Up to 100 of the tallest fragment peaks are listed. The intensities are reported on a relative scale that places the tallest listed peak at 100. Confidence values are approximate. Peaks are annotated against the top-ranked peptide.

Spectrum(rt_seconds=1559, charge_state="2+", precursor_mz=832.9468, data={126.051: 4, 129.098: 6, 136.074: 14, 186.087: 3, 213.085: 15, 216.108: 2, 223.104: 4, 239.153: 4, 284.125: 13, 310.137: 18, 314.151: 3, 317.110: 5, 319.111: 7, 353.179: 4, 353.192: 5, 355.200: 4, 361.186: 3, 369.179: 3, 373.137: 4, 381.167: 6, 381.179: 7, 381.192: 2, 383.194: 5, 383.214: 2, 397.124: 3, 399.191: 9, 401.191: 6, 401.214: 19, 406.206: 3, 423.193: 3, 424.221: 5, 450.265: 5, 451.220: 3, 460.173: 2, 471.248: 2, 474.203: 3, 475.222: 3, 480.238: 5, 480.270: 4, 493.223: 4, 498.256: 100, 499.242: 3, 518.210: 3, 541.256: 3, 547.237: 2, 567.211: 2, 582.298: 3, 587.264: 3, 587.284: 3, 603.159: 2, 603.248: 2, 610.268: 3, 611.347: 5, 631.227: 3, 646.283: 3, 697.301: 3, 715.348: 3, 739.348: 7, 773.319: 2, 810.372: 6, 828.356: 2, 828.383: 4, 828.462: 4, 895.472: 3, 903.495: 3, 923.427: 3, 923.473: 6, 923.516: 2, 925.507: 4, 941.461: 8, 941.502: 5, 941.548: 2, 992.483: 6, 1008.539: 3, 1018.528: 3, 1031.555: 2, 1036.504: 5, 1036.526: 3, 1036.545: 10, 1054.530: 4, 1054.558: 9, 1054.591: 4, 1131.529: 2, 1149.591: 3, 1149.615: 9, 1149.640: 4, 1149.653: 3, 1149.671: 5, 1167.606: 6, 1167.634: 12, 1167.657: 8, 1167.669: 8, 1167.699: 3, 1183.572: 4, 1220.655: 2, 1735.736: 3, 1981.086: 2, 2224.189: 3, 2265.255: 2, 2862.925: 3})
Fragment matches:
ion	m/z
y(4)	401.214
y(5) +P	498.256
y(6) +I	611.347
b(3) +EPK	355.200
b(5) +SG	499.242
b(8) +EEA	828.383
b(9) +L	941.461
b(9)^2	471.248
b(10) +I	1054.530
b(11) +I	1167.634
y(4)-H2O	383.194
y(5)-H2O	480.238
b(4)-H2O	424.221
b(6)-H2O	610.268
b(7)-H2O	739.348
b(8)-H2O	810.372
b(9)-H2O	923.427
b(10)-H2O	1036.526
b(11)-H2O	1149.615
internal PDA	284.125
internal PPD	310.137
internal PPDA	381.179
Proposed peptide: EPKSGEEALIIPPDAV (0.90)
Modified residues: none
Formula: C74H121N17O26
Calculated mass: 1663.8669 Da
Mass error: +7.3 ppm
Explained intensity: 44%
Taxon: Homo sapiens
Neutral mass: 1663.879 Da

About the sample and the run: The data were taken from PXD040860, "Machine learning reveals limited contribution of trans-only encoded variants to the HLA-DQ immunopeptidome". Biological source: Homo sapiens. Sample details: run type: fraction series; strain: IHW09075; material: HLA-homozygous B lymphoblastoid cells; medium: RPMI with 15% fetal bovine serum and sodium pyruvate; extract: HLA-DQ-bound peptides (SPVL3 antibody affinity eluate); fraction: RP-HPLC fraction 22. No protease was used to prepare these peptides. Spectrometer: TripleTOF 5600.